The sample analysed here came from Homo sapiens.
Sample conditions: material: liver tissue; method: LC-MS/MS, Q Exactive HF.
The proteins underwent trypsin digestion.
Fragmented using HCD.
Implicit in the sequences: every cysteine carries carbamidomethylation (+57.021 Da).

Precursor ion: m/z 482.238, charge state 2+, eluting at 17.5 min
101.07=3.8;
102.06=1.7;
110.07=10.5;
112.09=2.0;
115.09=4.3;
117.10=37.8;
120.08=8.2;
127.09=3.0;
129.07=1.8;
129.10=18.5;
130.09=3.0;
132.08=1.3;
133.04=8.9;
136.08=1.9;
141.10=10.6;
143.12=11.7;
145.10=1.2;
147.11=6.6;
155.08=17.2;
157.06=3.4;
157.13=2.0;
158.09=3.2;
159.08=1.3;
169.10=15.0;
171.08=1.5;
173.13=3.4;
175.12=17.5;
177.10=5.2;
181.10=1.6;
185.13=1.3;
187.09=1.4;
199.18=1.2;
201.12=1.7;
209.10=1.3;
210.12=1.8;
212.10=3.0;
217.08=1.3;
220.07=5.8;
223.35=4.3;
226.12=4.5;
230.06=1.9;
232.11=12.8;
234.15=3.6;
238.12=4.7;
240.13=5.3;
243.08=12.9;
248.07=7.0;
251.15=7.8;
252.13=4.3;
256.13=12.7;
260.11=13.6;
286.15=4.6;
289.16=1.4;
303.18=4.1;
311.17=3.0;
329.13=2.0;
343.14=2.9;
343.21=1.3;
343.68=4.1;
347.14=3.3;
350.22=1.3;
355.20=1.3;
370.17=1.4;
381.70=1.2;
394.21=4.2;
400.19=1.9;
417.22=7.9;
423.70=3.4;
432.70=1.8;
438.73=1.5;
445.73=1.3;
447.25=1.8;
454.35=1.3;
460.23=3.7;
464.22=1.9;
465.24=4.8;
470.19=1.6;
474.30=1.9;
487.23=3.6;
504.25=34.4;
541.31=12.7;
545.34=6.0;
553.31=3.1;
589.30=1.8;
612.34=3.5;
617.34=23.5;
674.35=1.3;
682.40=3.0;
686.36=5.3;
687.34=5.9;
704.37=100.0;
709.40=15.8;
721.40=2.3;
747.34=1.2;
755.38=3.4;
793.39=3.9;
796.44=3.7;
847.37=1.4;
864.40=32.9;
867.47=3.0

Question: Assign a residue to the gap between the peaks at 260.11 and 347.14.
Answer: The spacing of 87.03 matches serine (S), whose residue mass is 87.03.

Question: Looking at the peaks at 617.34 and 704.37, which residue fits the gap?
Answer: The match is serine (S): gap 87.03, residue mass 87.03.

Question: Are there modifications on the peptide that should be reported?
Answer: No, none to report.

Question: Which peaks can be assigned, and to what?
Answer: y1+ +R at 175.12; y2+ +Q at 303.18; y3+ +N at 417.22; y4+ +S at 504.25; y5+ +L at 617.34; y6+ +S at 704.37; y7+ +C at 864.40; y7++ at 432.70; b2+ +VC at 260.11; b3+ +S at 347.14; y1-NH3+ at 158.09; y2-NH3+ at 286.15; y3-NH3+ at 400.19; y4-NH3+ at 487.23; y6-H2O+ at 686.36; y6-NH3+ at 687.34; y6-H2O++ at 343.68; y7-NH3+ at 847.37; y7-H2O++ at 423.70; b3-H2O+ at 329.13; a2+ at 232.11; int(SL-CO) at 173.13; int(SL) at 201.12; int(CS-CO) at 220.07; int(CS-H2O) at 230.06; int(CS) at 248.07; Q immonium at 101.07; R-NH3 immonium at 112.09; C(cam) immonium at 133.04

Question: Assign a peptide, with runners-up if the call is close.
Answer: VCSLSNQR (high)

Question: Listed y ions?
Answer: y1, y2, y3, y4, y5, y6 and y7.

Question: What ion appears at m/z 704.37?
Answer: The m/z 704.37 peak is y6+, meaning the last 6 residues (SLSNQR), charge 1+.